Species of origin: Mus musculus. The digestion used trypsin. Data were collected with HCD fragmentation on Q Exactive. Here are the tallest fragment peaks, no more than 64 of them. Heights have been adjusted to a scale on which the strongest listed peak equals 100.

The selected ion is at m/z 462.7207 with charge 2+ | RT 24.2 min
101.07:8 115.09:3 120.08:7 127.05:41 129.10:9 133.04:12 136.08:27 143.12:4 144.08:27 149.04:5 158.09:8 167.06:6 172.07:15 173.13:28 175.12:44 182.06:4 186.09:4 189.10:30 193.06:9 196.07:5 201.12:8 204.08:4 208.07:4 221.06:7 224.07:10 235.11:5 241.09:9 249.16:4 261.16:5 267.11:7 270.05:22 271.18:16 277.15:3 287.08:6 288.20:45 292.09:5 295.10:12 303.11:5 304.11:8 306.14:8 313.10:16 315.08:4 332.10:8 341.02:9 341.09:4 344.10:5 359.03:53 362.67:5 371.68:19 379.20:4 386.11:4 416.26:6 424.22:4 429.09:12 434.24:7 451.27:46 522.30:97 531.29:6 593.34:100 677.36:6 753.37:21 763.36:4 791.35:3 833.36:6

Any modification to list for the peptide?
Yes, the peptide is modified: carbamidomethylation on the N-terminus and carbamidomethylation on C2.

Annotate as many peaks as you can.
- y1 +R, 175.12
- y2 +L, 288.20
- y3 +Y, 451.27
- y4 +A, 522.30
- y5 +A, 593.34
- y6 +C[+57.0215], 753.37
- b1 +[+57.0215]-N, 172.07
- b2 +C[+57.0215], 332.10
- y1-NH3, 158.09
- y2-NH3, 271.18
- y3-NH3, 434.24
- b2-NH3, 315.08
- b3-NH3, 386.11
- a1, 144.08
- a2, 304.11
- int. AY, 235.11
- int. YL-CO, 249.16
- int. YL, 277.15
- int. C[+57.0215]AA, 303.11
- int. AAY, 306.14
- immonium C(cam), 133.04
- immonium Y, 136.08

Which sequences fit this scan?
[+57.0215]-NC[+57.0215]AAYLR (highly likely)

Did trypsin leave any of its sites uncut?
Count: 0.

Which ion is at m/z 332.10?
Ion: b2. m/z: 332.10. Corresponds to the first 2 residues (NC), charge 1+.